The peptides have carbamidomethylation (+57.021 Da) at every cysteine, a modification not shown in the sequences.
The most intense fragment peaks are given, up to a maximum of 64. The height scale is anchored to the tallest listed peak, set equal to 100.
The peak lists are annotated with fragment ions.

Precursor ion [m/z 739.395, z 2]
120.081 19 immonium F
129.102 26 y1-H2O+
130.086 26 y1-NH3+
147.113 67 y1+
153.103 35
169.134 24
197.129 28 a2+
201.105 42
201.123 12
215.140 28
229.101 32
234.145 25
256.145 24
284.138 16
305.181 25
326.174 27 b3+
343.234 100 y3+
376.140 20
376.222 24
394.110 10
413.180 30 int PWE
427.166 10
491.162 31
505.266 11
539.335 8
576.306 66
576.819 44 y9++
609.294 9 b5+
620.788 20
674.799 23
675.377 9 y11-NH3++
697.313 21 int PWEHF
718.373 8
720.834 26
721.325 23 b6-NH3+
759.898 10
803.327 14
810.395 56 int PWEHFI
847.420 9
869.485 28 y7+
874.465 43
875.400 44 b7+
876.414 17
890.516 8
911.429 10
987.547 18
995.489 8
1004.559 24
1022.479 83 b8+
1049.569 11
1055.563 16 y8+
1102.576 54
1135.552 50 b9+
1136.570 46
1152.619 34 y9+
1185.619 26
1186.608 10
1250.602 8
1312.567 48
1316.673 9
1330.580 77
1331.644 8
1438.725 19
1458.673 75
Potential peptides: {"(-17.03)-QLTPWEHFIPVK": "99%"}
Modifications: cyclisation to pyroglutamate on the N-terminus; Monoisotopic mass: 1476.7765 Da; Share of listed intensity explained: 41%; Bond coverage: 7 of 11; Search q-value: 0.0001; From protein: KDEL motif-containing protein 1-like (LOC113493287, A0A7E5VFD1); Protein's organism: Trichoplusia ni; Measured neutral mass: 1476.775 Da

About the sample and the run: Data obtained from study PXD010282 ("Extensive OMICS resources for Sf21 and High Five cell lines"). Species in the dataset: Spodoptera frugiperda and Trichoplusia ni. Digest: trypsin. The software merged each recognised isotope cluster into one peak at charge 1.